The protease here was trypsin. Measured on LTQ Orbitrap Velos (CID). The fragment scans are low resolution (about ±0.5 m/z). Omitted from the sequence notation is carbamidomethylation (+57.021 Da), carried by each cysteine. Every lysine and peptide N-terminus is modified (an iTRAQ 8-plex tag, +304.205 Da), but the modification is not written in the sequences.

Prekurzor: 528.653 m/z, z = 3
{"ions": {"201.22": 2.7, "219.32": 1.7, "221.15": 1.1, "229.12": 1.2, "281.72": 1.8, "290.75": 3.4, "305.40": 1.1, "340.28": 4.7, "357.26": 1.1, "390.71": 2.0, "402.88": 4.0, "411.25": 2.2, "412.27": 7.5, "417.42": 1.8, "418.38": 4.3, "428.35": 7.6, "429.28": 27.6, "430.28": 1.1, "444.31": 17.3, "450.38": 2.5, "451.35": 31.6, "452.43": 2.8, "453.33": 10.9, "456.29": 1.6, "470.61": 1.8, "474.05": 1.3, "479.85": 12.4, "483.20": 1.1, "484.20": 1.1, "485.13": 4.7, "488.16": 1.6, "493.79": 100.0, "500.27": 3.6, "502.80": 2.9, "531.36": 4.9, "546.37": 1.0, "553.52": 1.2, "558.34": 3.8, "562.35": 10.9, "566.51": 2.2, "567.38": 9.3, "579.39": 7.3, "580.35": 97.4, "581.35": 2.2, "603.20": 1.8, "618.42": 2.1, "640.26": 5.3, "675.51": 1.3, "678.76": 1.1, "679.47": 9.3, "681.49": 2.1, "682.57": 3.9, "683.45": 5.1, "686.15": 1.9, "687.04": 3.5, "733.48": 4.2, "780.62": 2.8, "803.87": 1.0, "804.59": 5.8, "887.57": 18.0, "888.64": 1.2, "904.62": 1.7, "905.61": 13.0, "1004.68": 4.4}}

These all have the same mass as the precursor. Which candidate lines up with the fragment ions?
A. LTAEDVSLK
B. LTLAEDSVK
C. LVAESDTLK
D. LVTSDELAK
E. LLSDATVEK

Result: E, LLSDATVEK. Ion types: b and y; matched: 2 for A, 2 for B, 5 for C, 4 for D and 15 for E.

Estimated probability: 99%
Peak assignments:
* 290.75 = y2 2+
* 340.28 = y3 2+
* 402.88 = b5 2+
* 418.38 = b1
* 444.31 = b6-H2O 2+
* 451.35 = y1
* 452.43 = y1 M+1
* 453.33 = b6 2+
* 493.79 = b7-H2O 2+
* 502.80 = b7 2+
* 531.36 = b2
* 558.34 = b8-H2O 2+
* 562.35 = y2-H2O
* 567.38 = b8 2+
* 580.35 = y2
* 581.35 = y2 M+1
* 618.42 = b3
* 679.47 = y3
* 733.48 = b4
* 780.62 = y4
* 804.59 = b5
* 887.57 = b6-H2O
* 888.64 = b6-H2O M+1
* 905.61 = b6
* 1004.68 = b7